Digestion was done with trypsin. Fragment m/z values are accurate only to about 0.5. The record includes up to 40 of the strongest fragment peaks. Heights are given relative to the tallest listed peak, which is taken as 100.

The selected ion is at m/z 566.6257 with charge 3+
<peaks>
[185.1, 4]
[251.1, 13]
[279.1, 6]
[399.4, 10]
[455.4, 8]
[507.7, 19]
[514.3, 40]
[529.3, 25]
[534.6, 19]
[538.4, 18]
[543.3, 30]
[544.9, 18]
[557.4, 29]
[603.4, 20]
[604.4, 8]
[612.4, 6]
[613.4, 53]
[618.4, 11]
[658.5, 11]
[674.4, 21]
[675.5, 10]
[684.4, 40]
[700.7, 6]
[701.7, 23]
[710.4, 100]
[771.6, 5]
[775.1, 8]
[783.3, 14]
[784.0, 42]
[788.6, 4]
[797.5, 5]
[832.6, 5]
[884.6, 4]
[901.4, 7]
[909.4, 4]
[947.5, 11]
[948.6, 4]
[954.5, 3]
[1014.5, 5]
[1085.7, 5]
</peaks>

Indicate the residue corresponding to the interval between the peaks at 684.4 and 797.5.
Gap 113.1: leucine or isoleucine (L/I), residue mass 113.1.

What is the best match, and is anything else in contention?
MFNEK(+8)DQLAVDTLR(+10) (confidence 99%)

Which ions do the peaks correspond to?
y1 185.1
y4 514.3
y5 613.4
y6 684.4
y7 797.5
y12++ 710.4
y13++ 784.0
b2 279.1
b5 658.5
b7 901.4
b8 1014.5
b8++ 507.7
b9 1085.7
b9++ 543.3
y12-H2O++ 701.7
y13-H2O++ 775.1
b9-H2O++ 534.6
a2 251.1
y7++ or y3 399.4

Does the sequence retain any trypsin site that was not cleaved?
None present.

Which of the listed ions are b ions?
b2, b5, b7, b8 and b9.

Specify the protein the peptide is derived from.
Transketolase (tkt, P66962), residues 1 to 14.

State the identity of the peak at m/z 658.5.
At m/z 658.5 the ion is b5, which denotes the first 5 residues (MFNEK), charge 1+.